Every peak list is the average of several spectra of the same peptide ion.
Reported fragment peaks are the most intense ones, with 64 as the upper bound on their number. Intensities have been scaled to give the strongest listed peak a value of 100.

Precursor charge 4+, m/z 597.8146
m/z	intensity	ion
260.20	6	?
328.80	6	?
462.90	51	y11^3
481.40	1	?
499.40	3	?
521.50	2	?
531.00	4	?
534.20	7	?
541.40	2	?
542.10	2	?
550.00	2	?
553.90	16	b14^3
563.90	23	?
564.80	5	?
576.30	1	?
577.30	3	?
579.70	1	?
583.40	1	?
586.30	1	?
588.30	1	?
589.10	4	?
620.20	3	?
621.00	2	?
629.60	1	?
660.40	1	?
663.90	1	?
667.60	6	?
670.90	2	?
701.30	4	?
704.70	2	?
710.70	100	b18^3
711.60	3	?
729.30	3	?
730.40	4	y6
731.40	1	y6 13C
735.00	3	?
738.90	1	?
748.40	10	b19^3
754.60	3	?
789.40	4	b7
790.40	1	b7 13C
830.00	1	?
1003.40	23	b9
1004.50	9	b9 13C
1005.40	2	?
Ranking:
  SVTSREEVDVRREDLVEEIK (confidence 0.99)
PTMs: none
Formula: C99H170N30O38
From protein: Histidine--tRNA ligase, cytoplasmic (HARS1, P12081)
Residues: 480-499

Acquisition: Organism of origin: Homo sapiens. How were the ions fragmented? By CID. The fragment scans are low resolution (about ±0.5 m/z).